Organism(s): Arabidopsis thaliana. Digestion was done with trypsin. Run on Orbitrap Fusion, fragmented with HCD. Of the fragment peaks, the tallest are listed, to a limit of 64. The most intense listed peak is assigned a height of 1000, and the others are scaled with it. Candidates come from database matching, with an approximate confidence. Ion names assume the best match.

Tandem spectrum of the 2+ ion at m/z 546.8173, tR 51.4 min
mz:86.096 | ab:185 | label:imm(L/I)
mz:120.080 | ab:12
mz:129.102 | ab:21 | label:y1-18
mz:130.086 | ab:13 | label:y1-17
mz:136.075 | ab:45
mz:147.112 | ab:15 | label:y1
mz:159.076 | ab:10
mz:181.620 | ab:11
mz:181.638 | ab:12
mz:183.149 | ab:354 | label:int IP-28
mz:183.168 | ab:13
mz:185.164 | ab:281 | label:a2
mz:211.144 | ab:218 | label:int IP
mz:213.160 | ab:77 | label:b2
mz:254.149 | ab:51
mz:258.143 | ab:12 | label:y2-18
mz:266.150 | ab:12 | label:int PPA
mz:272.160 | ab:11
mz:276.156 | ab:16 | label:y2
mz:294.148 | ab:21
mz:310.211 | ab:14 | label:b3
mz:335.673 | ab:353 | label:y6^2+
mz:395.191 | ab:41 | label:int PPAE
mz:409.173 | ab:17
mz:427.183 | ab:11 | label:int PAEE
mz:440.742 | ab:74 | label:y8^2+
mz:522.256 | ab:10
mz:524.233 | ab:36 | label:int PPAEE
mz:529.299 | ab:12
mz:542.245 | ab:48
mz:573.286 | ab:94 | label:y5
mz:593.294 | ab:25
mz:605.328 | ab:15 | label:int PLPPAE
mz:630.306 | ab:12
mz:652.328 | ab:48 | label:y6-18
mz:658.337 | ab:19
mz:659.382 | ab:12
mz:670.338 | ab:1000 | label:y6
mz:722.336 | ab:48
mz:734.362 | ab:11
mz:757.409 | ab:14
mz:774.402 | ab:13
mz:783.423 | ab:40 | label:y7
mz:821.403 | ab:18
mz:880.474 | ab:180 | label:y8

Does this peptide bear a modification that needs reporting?
No modification to report.

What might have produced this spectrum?
1. VIPLPPAEEK, confident